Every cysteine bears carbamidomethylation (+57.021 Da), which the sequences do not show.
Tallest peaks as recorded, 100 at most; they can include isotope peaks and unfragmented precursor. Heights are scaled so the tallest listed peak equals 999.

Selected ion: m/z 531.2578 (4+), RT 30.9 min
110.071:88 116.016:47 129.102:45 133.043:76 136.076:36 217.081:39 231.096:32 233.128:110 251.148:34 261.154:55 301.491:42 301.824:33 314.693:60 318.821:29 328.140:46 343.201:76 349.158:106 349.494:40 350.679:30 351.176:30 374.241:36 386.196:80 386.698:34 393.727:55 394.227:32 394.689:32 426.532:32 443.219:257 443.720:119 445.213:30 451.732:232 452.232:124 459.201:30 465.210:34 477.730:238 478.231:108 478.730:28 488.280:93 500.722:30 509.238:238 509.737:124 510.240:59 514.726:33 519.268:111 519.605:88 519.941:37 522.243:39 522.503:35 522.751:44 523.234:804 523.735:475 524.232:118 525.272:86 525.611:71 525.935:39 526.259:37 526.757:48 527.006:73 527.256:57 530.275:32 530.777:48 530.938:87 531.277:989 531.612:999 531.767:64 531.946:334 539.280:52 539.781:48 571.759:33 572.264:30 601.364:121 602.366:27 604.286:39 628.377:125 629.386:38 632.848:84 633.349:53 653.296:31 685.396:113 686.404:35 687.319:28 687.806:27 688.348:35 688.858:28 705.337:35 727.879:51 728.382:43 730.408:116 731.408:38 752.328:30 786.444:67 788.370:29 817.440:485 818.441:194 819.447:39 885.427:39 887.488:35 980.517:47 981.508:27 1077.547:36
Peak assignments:
y2 +NK 261.154
y3 +L 374.241
y4 +N 488.280
y5 +I 601.364
y6 +E 730.408
y7 +S 817.440
y9 +PY 1077.547
y9++ 539.280
b2 +HL 251.148
b7++ 350.679
b8++ +A 386.196
b9 +N 885.427
b9++ 443.219
b10++ +C 523.234
b10+++ 349.158
b11++ +P 571.759
b12++ +Y 653.296
y1-H2O 129.102
b10-NH3++ 514.726
b13-H2O++ 687.806
b14-H2O++ 752.328
precursor-H2O++++ 526.757
precursor-NH3++++ 527.006
int(SE) 217.081
H immonium 110.071
C(cam) immonium 133.043
Y immonium 136.076
b10+++ isotope 349.494
b8++ isotope 386.698
b9++ isotope 443.720
b10++ isotope 523.735
b10++ 2nd isotope 524.232
precursor-NH3++++ isotope 527.256
y9++ isotope 539.781
b11++ isotope 572.264
y5 isotope 602.366
y6 isotope 731.408
y7 isotope 818.441
y7 2nd isotope 819.447
Candidates, best first:
1. HLGPHSAANCPYSEINLNK 0.99
PTMs: only the fixed ones; Formula: C91H140N28O29S; Calculated mass: 2121.0062 Da; Error: -1.9 ppm; Intensity explained: 41%; Bonds covered: 12 of 18; Precursor neutral mass: 2121.002 Da

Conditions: Recorded for this sample: run type: standard. The peptide ions were fragmented by HCD. No biological sample was used; the peptides were synthesised.